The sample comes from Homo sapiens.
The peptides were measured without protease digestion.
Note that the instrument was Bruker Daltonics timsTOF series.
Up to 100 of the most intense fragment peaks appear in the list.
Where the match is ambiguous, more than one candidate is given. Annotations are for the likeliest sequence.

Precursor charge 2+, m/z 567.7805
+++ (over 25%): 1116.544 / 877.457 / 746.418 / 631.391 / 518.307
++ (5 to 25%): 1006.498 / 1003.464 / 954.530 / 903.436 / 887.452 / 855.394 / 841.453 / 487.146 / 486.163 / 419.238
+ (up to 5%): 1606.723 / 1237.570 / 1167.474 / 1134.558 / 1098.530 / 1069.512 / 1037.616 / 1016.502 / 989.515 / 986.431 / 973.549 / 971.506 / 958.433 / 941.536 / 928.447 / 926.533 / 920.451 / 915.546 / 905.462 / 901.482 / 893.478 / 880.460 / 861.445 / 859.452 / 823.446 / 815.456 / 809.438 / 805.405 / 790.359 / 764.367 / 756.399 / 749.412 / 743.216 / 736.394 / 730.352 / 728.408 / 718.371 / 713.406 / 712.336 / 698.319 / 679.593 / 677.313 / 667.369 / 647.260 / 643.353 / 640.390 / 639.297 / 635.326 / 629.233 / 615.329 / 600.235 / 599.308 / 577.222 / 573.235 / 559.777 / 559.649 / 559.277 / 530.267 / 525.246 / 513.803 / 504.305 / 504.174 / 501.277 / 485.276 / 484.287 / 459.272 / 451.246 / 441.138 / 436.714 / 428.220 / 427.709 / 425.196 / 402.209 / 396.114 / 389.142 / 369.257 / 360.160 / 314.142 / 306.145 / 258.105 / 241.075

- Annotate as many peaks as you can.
  m/z 419.238: y3 +RML
m/z 518.307: y4 +V
m/z 631.391: y5 +L
m/z 746.418: y6 +D
m/z 877.457: y7 +M
m/z 1006.498: y8 +E
m/z 258.105: b2 +QE
m/z 389.142: b3 +M
m/z 504.174: b4 +D
m/z 436.714: b7++ +LVR
m/z 1003.464: b8 +M
m/z 402.209: y3-NH3
m/z 501.277: y4-NH3
m/z 728.408: y6-H2O
m/z 859.452: y7-H2O
m/z 486.163: b4-H2O
m/z 487.146: b4-NH3
m/z 600.235: b5-NH3
m/z 698.319: b6-H2O
m/z 855.394: b7-NH3
m/z 427.709: b7-H2O++
m/z 986.431: b8-NH3
m/z 1134.558: parent
m/z 360.160: int(MDL)
m/z 369.257: int(LVR)
m/z 484.287: int(DLVR)

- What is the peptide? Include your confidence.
  QEMDLVRML
Probability correct: 0.99

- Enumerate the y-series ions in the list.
  y3, y4, y5, y6, y7 and y8.